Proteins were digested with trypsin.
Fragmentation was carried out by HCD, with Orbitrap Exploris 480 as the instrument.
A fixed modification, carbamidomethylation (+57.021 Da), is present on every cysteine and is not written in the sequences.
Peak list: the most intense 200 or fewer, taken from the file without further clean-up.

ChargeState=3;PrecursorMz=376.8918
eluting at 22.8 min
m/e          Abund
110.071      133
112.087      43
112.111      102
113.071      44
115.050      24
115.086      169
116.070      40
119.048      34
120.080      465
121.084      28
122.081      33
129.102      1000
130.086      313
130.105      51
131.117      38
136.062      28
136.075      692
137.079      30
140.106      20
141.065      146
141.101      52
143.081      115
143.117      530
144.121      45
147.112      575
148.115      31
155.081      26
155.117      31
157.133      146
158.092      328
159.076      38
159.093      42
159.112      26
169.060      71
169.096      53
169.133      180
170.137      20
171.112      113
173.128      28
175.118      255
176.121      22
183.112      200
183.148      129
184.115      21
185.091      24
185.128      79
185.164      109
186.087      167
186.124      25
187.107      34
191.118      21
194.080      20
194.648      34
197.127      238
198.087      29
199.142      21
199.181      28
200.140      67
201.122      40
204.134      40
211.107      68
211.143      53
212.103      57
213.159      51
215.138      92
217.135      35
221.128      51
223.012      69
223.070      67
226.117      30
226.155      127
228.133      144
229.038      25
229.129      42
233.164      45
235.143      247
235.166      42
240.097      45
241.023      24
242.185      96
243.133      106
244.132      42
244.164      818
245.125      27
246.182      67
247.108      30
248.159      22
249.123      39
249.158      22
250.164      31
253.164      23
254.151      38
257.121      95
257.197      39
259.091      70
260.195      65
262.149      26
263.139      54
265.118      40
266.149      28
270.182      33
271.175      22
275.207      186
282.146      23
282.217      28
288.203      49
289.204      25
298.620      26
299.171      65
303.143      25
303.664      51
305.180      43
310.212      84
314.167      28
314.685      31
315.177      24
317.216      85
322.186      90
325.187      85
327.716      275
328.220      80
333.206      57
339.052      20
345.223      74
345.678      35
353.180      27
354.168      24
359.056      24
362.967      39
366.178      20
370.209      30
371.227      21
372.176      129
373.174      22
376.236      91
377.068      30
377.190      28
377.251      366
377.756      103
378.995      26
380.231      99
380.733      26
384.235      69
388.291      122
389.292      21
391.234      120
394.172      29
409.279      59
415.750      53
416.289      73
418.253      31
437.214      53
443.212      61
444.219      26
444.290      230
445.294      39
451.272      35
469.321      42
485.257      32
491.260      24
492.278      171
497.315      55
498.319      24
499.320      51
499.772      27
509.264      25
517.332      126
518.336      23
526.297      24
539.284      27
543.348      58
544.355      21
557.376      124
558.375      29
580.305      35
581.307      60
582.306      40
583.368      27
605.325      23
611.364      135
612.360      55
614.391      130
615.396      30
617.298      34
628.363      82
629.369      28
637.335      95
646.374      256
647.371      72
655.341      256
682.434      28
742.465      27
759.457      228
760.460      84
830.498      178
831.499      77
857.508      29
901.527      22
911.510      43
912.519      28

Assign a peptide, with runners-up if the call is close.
{"LNAALEELKK": 0.99}

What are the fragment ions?
129.10 y1-H2O, 147.11 y1, 130.09 y1-NH3, 646.37 y5, 759.46 y6, 275.21 y2, 830.50 y7, 228.13 b2, 517.33 y4, 388.29 y3, 380.23 y6++, 760.46 y6 M+1, 628.36 y5-H2O, 831.50 y7 M+1, 647.37 y5 M+1, 211.11 b2-NH3, 200.14 a2, 299.17 b3, 415.75 y7++, 499.32 y4-H2O, 130.11 y1-H2O M+1, 257.20 y2-H2O, 451.27 y8++, 194.65 y3++, 148.12 y1 M+1, 314.69 y5-H2O++, 250.16 y4-H2O++, 370.21 b4, 629.37 y5-H2O M+1, 353.18 b4-NH3, 499.77 y9-NH3++, 380.73 y6++ M+1, 315.18 y5-NH3++, 282.15 b3-NH3, 518.34 y4 M+1, 271.18 a3, 901.53 y8, 389.29 y3 M+1, 371.23 y6-H2O++

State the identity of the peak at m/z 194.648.
m/z 194.648 is identified as y3++, representing the last 3 residues (LKK), charge 2+.